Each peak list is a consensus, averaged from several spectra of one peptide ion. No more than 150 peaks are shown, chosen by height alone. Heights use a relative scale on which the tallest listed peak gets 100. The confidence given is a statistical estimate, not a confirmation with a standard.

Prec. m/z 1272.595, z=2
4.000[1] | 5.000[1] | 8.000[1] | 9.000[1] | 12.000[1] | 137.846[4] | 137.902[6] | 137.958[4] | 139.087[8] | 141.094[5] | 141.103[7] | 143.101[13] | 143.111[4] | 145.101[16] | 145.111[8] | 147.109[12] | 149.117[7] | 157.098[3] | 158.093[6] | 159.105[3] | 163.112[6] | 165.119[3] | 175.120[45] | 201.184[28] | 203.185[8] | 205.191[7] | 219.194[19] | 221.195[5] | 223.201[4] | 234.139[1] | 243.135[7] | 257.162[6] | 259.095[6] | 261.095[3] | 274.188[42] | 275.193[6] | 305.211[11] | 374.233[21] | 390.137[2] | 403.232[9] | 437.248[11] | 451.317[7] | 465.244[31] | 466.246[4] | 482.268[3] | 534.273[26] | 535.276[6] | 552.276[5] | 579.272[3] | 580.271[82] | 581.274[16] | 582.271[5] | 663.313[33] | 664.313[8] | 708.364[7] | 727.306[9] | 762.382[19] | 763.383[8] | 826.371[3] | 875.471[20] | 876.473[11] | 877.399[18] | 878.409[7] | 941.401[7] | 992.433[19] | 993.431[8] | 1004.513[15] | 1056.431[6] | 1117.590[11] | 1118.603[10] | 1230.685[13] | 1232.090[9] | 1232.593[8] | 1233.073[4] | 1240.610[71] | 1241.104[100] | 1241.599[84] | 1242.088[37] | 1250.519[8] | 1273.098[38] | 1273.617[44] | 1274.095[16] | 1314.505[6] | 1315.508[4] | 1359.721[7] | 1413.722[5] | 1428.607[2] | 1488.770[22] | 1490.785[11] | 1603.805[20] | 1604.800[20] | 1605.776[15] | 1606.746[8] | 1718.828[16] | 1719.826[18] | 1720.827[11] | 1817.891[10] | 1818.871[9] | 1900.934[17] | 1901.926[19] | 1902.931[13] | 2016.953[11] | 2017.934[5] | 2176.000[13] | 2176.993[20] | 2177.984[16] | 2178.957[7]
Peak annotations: 175.120 y1 +R | 274.188 y2 +V | 403.232 y3 +E | 534.273 y4 +M | 663.313 y5 +E | 762.382 y6 +V | 875.471 y7 +L | 1004.513 y8 +E | 1117.590 y9 +L | 1230.685 y10 +L | 1359.721 y11 +E | 1488.770 y12 +E | 1603.805 y13 +D | 1718.828 y14 +D | 1817.891 y15 +V | 465.244 b1 +[+304.2054]-C[+57.0215] | 580.271 b2 +D | 727.306 b3 +M[+15.9949] | 826.371 b4 +V | 941.401 b5 +D | 1056.431 b6 +D | 1314.505 b8 +EE | 158.093 y1-NH3 | 257.162 y2-NH3 | 1900.934 y16-CH4SO | 877.399 b5-CH4SO | 992.433 b6-CH4SO | 1250.519 b8-CH4SO | 437.248 a1 | 552.276 a2 | 1240.610 precursor-CH4SO++ | 243.135 EL internal | 259.095 EE internal | 261.095 EM internal | 390.137 EME internal | 305.211 whole tag | 275.193 y2 isotope | 466.246 b1 isotope | 535.276 y4 isotope | 581.274 b2 isotope | 582.271 b2 2nd isotope | 664.313 y5 isotope | 763.383 y6 isotope | 876.473 y7 isotope | 878.409 b5-CH4SO isotope | 993.431 b6-CH4SO isotope | 1118.603 y9 isotope | 1241.104 precursor-CH4SO++ isotope | 1241.599 precursor-CH4SO++ 2nd isotope | 1242.088 precursor-CH4SO++ 3rd isotope | 1315.508 b8 isotope | 1604.800 y13 isotope | 1719.826 y14 isotope | 1720.827 y14 2nd isotope | 1818.871 y15 isotope | 1901.926 y16-CH4SO isotope | 1902.931 y16-CH4SO 2nd isotope
Assignment: [+304.2054]-C[+57.0215]DM[+15.9949]VDDEELLELVEMEVR
Conf.: 0.99
Close rivals: n/a
Elemental formula: C98[13C]7H174N25[15N]O40S3

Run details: The sample is from Escherichia coli. Fragmentation mode: HCD.